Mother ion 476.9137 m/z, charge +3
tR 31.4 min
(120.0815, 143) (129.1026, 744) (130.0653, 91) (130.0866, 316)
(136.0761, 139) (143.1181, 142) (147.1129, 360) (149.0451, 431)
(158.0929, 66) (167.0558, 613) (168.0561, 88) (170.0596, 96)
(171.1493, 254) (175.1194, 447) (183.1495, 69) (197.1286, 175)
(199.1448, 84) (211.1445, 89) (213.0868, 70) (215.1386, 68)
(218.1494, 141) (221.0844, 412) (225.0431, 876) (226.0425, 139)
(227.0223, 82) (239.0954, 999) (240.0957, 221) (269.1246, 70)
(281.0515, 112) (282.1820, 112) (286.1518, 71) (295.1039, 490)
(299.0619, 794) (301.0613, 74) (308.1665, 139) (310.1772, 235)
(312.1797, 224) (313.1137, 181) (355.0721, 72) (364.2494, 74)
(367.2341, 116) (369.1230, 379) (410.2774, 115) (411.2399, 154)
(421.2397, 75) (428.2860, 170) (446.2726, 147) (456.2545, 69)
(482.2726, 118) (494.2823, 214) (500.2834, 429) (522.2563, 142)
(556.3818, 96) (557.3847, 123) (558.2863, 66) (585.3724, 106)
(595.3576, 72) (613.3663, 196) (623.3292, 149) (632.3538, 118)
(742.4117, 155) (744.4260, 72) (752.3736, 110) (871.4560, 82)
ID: ERLTIEEM[Oxidation]VHR (confidence 99%)
Molecular formula: C59H101N19O20S
Monoisotopic mass: 1427.7191 Da
Precursor mass error: +0.1 ppm
Bond coverage: 7 of 10
Order taken from the database: E1-R2, L3-T4, M8-V9
Fragment ions: 158.0929: y1-NH3 | 175.1194: y1 | 269.1246: b2-NH3 | 286.1518: b2 | 312.1797: y2 | 482.2726: b4-H2O | 494.2823: y4-CH4SO | 500.2834: b4 | 558.2863: y4 | 585.3724: a5 | 595.3576: b5-H2O | 613.3663: b5 | 623.3292: y5-CH4SO | 742.4117: b6 | 752.3736: y6-CH4SO | 871.4560: b7

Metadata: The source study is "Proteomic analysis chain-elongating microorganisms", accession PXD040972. Experimental condition: organism: Clostridium kluyveri-dominated enrichment culture; material: cell pellet; medium: mineral medium. Proteins were subjected to digestion with trypsin. Setup: Q Exactive, HCD.